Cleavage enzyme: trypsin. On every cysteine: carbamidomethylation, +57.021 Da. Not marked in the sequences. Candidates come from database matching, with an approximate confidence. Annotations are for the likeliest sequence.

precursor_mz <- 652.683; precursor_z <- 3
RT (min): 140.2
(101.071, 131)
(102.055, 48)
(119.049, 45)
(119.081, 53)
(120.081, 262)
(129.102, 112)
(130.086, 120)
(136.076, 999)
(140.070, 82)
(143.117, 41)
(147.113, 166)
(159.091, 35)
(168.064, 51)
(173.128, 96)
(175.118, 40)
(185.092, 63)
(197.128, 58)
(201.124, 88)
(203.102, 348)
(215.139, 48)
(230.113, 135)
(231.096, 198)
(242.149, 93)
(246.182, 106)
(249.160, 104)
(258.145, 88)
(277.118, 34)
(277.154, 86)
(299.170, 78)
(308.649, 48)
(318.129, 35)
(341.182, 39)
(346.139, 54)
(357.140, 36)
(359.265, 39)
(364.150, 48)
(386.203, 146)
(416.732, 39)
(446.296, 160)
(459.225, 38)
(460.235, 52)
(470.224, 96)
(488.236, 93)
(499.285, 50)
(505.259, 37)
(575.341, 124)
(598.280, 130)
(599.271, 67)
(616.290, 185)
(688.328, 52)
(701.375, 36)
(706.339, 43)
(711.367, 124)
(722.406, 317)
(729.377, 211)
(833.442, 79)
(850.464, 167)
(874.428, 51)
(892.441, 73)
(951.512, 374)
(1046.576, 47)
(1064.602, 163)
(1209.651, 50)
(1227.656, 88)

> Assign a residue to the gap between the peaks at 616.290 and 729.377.
Difference 113.087, in line with leucine or isoleucine (L/I) (residue mass 113.084).

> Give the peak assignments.
y1 = 147.113; y2 = 246.182; y3 = 359.265; y4 = 446.296; y5 = 575.341; y6 = 722.406; y7 = 850.464; y8 = 951.512; y9 = 1064.602; y10 = 1227.656; b2 = 231.096; b3 = 318.129; b5 = 488.236; b6 = 616.290; b7 = 729.377; b8 = 892.441; y1-18 = 129.102; y1-17 = 130.086; y4-17(2+) = 215.139; y7-17 = 833.442; y7-18(2+) = 416.732; y9-18 = 1046.576; y10-18 = 1209.651; b4-18 = 357.140; b5-18 = 470.224; b6-18 = 598.280; b6-17 = 599.271; b7-18 = 711.367; b8-18 = 874.428; a2 = 203.102; int SL-28 = 173.128; int SL = 201.124; int TQ = 230.113; int LQ = 242.149; int IY-28 = 249.160; int SGL = 258.145; int FE = 277.118; int IY = 277.154; int GLQ = 299.170; int FES-18 = 346.139; int FES = 364.150; int SGLQ = 386.203; Imm-Q = 101.071; Imm-E = 102.055; Imm-F = 120.081; Imm-Y = 136.076

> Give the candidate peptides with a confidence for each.
#1 TESGLQIYLTQFESLVK (0.99)

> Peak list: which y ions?
y1, y2, y3, y4, y5, y6, y7, y8, y9 and y10.